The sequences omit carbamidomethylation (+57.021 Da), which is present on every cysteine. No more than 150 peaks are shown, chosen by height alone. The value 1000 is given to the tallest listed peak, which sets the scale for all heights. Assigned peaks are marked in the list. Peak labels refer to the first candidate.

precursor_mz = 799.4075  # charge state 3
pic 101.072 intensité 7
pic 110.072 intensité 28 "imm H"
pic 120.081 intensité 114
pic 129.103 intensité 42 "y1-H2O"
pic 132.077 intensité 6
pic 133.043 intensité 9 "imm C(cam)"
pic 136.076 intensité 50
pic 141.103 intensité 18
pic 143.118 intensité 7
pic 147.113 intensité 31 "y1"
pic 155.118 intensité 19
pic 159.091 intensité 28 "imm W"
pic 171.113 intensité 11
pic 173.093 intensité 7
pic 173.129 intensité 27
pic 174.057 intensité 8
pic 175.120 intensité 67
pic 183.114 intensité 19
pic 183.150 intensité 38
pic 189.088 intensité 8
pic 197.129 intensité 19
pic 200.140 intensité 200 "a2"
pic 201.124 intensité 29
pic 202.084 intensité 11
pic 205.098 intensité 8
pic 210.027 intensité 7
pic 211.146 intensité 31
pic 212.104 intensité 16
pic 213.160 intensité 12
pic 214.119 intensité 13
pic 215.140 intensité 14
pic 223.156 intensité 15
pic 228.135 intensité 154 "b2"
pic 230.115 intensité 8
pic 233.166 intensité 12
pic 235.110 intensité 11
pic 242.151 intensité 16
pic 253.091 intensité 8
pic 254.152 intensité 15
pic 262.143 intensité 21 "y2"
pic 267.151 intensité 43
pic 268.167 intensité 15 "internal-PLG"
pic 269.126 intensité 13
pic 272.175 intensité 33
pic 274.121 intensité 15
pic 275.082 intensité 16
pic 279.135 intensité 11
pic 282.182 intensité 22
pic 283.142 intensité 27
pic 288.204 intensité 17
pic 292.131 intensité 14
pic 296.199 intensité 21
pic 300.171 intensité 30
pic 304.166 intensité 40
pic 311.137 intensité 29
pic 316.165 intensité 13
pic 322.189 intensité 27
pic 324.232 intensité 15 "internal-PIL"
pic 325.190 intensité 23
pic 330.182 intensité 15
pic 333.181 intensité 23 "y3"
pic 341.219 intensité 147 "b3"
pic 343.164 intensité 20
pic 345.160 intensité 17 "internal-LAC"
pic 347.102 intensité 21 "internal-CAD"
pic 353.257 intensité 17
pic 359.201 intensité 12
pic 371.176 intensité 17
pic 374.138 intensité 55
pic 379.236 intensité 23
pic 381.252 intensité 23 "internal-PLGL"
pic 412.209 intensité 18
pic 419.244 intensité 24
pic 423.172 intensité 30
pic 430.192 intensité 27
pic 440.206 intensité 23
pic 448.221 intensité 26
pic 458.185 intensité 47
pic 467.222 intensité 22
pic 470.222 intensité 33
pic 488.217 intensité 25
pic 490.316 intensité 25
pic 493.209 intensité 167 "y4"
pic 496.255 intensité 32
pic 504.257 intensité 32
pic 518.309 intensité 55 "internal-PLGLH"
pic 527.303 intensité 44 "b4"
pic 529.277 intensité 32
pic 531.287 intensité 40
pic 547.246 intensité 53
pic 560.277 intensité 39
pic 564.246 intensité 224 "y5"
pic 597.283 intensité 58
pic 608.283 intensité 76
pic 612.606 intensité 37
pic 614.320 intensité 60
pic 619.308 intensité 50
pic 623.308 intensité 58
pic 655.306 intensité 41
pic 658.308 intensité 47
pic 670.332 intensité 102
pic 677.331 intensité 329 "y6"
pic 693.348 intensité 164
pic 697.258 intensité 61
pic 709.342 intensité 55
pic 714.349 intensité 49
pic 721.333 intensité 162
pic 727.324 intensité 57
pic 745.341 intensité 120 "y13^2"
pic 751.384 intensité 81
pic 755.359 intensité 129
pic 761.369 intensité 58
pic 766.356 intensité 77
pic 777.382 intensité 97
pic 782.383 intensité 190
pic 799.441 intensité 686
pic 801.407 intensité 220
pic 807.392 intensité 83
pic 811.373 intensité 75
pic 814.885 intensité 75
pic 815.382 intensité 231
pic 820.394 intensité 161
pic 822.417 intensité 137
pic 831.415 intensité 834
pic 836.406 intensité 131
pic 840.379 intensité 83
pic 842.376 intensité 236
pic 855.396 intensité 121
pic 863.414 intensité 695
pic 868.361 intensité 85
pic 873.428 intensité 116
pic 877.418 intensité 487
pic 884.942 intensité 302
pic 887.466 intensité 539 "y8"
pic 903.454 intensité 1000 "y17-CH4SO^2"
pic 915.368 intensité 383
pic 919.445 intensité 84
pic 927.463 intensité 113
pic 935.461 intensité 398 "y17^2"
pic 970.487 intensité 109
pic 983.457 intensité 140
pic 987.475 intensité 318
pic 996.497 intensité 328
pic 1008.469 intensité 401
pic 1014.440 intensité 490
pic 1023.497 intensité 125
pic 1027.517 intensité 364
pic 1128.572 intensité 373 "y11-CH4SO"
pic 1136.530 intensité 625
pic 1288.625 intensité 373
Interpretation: NILWPLGLHCTGM(+15.99)PILACADK (0.99)
Mods: oxidation on M13; Calculated monoisotopic mass: 2395.1851 Da; Precursor error: +6.5 ppm; Cleavages seen: 11 of 20; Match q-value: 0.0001; Precursor neutral mass: 2395.201 Da; Residues whose order the peaks leave open: N1-I2, P5-L8, H9-M13, P14-I15
Likely interfering peptide: DHSNENFAVVFGAMGVNMETAR/3 at m/z 799.36, with 175.120 = y1; 697.258 = b6; 721.333 = y6; 877.418 = y8; 915.368 = b8; 1008.469 = y9

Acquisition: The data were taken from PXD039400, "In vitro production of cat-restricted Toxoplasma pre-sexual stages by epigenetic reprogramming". Species listed for the study: Homo sapiens and Toxoplasma gondii RH. Sample details: strain: RH AP2XII-1 mAID / AP2XI-2 mAID; material: infected human foreskin fibroblast cells; genotype: AP2XII-1 and AP2XI-2 conditional double knockdown (auxin-inducible degron); treatment: indole-3-acetic acid (AP2 depletion); time: 48 h; medium: DMEM with 10% fetal bovine serum. Peptides were generated by digestion with trypsin. Measured on Q Exactive HF.